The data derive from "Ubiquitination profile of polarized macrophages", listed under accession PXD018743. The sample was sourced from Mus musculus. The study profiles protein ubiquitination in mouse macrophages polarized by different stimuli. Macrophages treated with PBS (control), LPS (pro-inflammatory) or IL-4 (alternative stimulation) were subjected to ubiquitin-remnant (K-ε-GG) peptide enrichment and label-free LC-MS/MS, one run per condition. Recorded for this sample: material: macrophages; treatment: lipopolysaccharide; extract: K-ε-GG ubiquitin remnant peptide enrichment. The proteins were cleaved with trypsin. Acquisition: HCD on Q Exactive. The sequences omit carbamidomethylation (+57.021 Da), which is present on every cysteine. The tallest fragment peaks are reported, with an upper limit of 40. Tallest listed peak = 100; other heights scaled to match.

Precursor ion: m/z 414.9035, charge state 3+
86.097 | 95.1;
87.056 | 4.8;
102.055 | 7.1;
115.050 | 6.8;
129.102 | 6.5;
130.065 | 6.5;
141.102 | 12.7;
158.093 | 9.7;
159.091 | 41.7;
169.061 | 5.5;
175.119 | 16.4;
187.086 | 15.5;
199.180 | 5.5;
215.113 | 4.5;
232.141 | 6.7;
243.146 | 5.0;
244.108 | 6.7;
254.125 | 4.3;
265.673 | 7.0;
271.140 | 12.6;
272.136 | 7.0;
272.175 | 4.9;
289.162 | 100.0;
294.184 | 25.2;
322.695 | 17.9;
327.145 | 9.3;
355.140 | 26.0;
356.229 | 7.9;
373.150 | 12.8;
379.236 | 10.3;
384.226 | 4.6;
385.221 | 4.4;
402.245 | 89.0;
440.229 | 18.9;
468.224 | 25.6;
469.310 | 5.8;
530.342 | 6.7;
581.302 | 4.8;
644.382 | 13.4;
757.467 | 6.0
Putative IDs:
1. EGWLLK[GG]LGGR: 0.99
Formula: C56H91N17O15 | Mass error: +0.5 ppm | Backbone bonds with an ion: 7 of 9 | Measured neutral mass: 1241.689 Da | Order not fixed by the main ion series: E1-W3
Assignments:
175.12,y1
232.14,y2
289.16,y3
402.25,y4
644.38,y5
322.70,y5^2+
757.47,y6
379.24,y6^2+
373.15,b3
158.09,y1-NH3
215.11,y2-NH3
272.14,y3-NH3
385.22,y4-NH3
169.06,b2-H2O
355.14,b3-H2O
468.22,b4-H2O
581.30,b5-H2O
102.06,a1
87.06,internal GG-CO
115.05,internal GG
244.11,internal GW
356.23,internal LK[GG]
469.31,internal LLK[GG]
86.10,immonium L/I
159.09,immonium W